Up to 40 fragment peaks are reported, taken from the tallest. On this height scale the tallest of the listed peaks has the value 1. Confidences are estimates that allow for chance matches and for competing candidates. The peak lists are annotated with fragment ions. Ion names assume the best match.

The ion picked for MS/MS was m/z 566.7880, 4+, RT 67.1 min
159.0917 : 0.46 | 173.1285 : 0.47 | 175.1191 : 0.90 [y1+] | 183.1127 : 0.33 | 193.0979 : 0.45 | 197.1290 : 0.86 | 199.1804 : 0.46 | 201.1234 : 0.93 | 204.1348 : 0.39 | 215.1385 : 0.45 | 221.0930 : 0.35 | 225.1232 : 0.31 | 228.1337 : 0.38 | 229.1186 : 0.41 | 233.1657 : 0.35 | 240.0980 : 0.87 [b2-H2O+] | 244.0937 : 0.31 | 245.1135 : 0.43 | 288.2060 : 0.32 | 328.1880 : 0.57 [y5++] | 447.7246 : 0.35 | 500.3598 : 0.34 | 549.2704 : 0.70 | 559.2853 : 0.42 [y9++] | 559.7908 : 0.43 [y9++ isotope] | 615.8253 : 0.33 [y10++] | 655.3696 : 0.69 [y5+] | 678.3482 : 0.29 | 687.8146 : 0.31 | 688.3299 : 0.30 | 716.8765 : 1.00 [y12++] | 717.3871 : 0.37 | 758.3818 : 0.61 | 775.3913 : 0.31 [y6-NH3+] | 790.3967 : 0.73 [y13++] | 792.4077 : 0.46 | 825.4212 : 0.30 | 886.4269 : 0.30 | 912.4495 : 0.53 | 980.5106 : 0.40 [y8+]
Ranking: {"EQLNSLM(+15.99)TTLHSTHPHFVR": 0.90}
Chemical formula: C98H154N30O30S
Bonds covered: 7 of 18
Observed mass: 2263.123 Da

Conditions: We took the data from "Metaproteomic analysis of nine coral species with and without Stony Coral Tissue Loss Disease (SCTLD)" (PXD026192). Experimental condition: organism: Pseudodiploria strigosa; material: coral nubbin (tissue with skeleton). Enzyme: trypsin. Spectra from Orbitrap Fusion Lumos.